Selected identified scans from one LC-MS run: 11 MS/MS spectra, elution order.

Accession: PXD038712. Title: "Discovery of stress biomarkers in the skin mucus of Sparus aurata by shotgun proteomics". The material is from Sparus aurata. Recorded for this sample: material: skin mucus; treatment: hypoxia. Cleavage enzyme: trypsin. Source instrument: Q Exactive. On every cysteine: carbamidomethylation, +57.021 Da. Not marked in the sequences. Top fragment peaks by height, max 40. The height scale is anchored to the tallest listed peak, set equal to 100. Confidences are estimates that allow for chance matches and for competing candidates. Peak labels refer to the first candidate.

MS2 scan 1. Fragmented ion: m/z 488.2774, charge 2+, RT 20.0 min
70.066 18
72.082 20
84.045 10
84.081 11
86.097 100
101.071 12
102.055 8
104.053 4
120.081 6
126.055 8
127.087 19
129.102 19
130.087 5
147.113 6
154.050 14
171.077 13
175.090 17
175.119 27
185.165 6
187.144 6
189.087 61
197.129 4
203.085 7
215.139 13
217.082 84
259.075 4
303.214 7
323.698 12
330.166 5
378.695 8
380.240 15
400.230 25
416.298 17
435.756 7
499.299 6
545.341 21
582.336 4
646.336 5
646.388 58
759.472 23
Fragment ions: 86.097 L/I immonium | 217.082 b2 | 189.087 a2 | 646.388 y5 | 175.119 y1 | 759.472 y6 | 545.341 y4 | 416.298 y3 | 380.240 y6²⁺ | 215.139 int(IT) | 323.698 y5²⁺ | 84.081 K-NH3 immonium | 84.045 E-H2O immonium | 102.055 E immonium | 435.756 y7-H2O²⁺ | 303.214 y2 | 187.144 int(IT-CO) | 330.166 b3 | 197.129 int(IT-H2O)
Proposed peptides:
- SEITEIKR | 0.99

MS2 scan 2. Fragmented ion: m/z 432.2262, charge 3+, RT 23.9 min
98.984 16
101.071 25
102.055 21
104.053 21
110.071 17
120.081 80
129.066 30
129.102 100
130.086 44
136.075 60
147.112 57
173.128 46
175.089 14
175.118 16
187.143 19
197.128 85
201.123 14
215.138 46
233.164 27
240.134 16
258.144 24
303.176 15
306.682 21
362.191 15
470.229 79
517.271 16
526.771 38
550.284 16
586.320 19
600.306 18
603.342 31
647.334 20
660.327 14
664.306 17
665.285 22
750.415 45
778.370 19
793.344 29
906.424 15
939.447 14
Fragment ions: 129.102 y1-H2O | 470.229 y7²⁺ | 136.075 Y immonium | 147.112 y1 | 215.138 a2 | 130.086 y1-NH3 | 526.771 y8²⁺ | 101.071 Q immonium | 258.144 y2-NH3 | 102.055 a1 | 362.191 y5²⁺ | 939.447 y7
Proposed peptides:
- EIITDREYQK | 0.90

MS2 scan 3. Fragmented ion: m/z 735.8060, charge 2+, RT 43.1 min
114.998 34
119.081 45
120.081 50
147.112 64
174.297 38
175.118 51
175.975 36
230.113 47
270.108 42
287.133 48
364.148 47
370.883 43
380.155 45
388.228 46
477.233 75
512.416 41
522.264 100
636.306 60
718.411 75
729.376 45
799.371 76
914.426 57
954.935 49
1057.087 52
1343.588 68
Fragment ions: 522.264 y4 | 799.371 y6 | 636.306 y5 | 175.118 y1 | 287.133 int(ASQ) | 380.155 b4-H2O | 270.108 b3
Proposed peptides:
- (-17.03)-QASQCNYNPSYR | 0.90

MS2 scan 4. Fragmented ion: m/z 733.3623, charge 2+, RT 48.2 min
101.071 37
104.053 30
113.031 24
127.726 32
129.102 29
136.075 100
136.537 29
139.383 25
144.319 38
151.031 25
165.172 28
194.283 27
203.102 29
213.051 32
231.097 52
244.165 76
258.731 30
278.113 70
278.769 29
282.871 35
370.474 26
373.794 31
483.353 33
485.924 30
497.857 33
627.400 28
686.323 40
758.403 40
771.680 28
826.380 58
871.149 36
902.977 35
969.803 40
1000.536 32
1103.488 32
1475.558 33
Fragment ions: 136.075 Y immonium | 244.165 y2 | 278.113 b2 | 758.403 y8 | 1000.536 y10 | 129.102 y1-H2O
Proposed peptides:
- YNSTLEDAGATVPK | 0.90

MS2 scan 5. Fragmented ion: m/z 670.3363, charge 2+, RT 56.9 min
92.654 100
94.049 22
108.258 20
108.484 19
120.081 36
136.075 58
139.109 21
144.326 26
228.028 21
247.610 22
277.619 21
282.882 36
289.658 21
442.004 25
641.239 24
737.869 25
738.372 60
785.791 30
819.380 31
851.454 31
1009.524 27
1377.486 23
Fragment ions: 738.372 y6 | 136.075 Y immonium | 851.454 y7 | 1009.524 y9
Proposed peptides:
- LGCGTLYVAETR | 0.90

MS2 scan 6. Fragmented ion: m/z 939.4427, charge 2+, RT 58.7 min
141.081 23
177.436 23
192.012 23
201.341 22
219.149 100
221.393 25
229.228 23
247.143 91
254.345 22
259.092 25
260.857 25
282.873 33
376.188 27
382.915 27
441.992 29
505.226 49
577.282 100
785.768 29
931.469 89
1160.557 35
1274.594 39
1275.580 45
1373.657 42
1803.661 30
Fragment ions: 219.149 a2 | 577.282 y5 | 247.143 b2 | 931.469 y9 | 505.226 b4 | 1373.657 y13 | 1274.594 y12 | 376.188 b3 | 259.092 int(EE)
Proposed peptides:
- FVEEVDNNPSAVSEVDK | 0.90

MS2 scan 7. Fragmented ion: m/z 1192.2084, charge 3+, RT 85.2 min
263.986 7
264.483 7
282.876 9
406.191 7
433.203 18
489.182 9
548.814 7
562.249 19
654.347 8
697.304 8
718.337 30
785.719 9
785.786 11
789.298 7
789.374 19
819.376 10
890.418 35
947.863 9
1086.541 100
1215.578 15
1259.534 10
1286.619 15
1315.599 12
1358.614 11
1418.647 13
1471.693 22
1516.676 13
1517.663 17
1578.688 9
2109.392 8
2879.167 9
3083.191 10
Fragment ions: 1086.541 y12 | 890.418 y10 | 718.337 y8 | 1471.693 b14 | 562.249 y6 | 789.374 y9 | 433.203 y5 | 1286.619 y14 | 1215.578 y13 | 1516.676 y16 | 1315.599 y26²⁺ | 1358.614 b13 | 1259.534 b12 | 489.182 int(TEEE)
Proposed peptides:
- GVSEEEEANKGEVITEEEVDDAEPVTAGVEGGDGK | 0.90

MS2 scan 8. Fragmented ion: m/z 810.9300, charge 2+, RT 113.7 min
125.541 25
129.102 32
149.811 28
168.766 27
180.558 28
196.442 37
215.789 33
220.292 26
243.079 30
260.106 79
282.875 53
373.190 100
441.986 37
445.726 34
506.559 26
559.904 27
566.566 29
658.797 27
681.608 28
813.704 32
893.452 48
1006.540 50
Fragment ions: 373.190 b3 | 260.106 b2 | 1006.540 y9 | 893.452 y8 | 129.102 y1-H2O | 243.079 b2-NH3
Proposed peptides:
- MQLLEIITTDQTSK | 0.90

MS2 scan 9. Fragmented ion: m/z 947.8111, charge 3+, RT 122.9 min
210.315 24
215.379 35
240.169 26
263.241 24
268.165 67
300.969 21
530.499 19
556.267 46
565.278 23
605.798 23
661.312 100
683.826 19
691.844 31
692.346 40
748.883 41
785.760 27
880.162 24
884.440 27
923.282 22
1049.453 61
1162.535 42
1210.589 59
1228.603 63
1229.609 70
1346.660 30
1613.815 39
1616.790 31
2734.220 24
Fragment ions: 661.312 y6 | 1229.609 b13+i | 268.165 int(PGI) | 1228.603 b13 | 1049.453 y9 | 1210.589 b13-H2O | 556.267 b12-H2O²⁺ | 1162.535 y10 | 692.346 b15²⁺+i | 1613.815 y15 | 691.844 b15²⁺ | 1346.660 y12 | 884.440 b9 | 605.798 b13-H2O²⁺
Proposed peptides:
- (-17.03)-QVASHAGLHSASVPGILALDLCPSDTNK | 0.90

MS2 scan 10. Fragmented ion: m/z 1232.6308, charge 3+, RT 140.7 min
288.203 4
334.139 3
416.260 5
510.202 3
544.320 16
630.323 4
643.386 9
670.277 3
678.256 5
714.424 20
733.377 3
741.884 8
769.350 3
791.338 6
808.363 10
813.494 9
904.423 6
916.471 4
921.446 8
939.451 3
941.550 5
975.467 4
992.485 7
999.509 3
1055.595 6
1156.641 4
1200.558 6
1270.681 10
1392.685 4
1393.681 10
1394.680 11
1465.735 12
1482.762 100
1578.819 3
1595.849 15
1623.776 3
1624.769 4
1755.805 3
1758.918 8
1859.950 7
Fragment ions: 1482.762 y13 | 714.424 y6 | 544.320 y4 | 1595.849 y14 | 1465.735 y13-NH3 | 1270.681 y11 | 808.363 b7 | 813.494 y7 | 643.386 y5 | 741.884 y13²⁺ | 921.446 b8 | 1758.918 y15 | 1859.950 y16 | 992.485 b9 | 904.423 b8-NH3 | 1055.595 y9 | 791.338 b7-NH3 | 941.550 y8 | 678.256 b6-NH3 | 416.260 y3 | 288.203 y2 | 1156.641 y10 | 975.467 b9-NH3 | 733.377 y13-NH3²⁺ | 670.277 int(PDNTNQ) | 1578.819 y14-NH3 | 510.202 b4
Proposed peptides:
- MSQYANLLASQGSLSTAITYLPDNTNQVAVQQLR | 0.99

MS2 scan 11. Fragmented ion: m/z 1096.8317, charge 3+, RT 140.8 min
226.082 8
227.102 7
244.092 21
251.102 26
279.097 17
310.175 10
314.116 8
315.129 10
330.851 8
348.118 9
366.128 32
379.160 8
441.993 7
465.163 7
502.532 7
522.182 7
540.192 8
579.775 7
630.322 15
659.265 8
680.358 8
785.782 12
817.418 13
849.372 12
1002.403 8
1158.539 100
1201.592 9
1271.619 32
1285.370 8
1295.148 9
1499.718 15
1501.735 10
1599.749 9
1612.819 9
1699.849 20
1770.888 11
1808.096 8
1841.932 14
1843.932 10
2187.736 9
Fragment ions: 1158.539 y9 | 366.128 int(SYD) | 1271.619 y10 | 251.102 int(SY) | 244.092 b3-H2O | 1699.849 y14 | 279.097 int(YD) | 1841.932 y16 | 817.418 y6 | 1770.888 y15 | 310.175 y2 | 315.129 int(DQA) | 1612.819 y13 | 348.118 int(SYD-H2O) | 1002.403 b9 | 680.358 y5 | 540.192 b5 | 227.102 int(PE) | 465.163 int(DYDA) | 522.182 b5-H2O | 579.775 y9²⁺
Proposed peptides:
- SSSYDYDALDQAMAASIEVLPEDHQELYK | 0.90